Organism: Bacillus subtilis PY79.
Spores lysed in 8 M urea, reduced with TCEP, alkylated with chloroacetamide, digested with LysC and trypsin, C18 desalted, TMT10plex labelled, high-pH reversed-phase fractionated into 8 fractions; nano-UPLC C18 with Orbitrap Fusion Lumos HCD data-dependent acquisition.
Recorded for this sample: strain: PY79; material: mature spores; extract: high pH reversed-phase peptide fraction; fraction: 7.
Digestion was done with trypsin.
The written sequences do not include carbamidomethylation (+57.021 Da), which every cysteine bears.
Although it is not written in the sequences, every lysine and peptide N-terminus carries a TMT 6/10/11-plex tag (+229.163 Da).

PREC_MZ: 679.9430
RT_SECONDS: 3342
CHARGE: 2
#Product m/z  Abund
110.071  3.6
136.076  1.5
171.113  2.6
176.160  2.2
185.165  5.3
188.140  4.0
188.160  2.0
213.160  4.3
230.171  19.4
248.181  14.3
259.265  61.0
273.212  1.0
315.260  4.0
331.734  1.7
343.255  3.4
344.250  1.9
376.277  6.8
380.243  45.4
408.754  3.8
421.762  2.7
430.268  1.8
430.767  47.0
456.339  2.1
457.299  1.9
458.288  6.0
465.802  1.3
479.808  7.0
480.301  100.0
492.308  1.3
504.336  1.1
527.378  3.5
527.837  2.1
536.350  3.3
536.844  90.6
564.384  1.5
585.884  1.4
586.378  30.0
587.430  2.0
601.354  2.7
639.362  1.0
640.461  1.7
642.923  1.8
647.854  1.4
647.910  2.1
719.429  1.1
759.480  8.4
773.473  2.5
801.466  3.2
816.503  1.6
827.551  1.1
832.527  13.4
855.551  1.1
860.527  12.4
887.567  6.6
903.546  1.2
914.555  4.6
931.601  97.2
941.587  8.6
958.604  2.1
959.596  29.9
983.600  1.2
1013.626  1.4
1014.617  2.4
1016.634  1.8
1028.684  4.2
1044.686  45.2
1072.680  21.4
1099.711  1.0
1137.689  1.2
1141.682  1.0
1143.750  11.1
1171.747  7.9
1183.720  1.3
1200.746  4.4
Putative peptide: IIAITNQK, probable, 90%
Mods: only the fixed ones | Error: +1.2 ppm | Protein: Sporulation initiation inhibitor protein Soj (soj, P37522) | Residues: 4-11
Fragment assignments:
230.171 whole tag
315.260 a1
343.255 b1
376.277 y1
456.339 b2
504.336 y2
527.378 b3
601.354 y3-NH3
640.461 b4
719.429 y4
855.551 b6
903.546 y6
1016.634 y7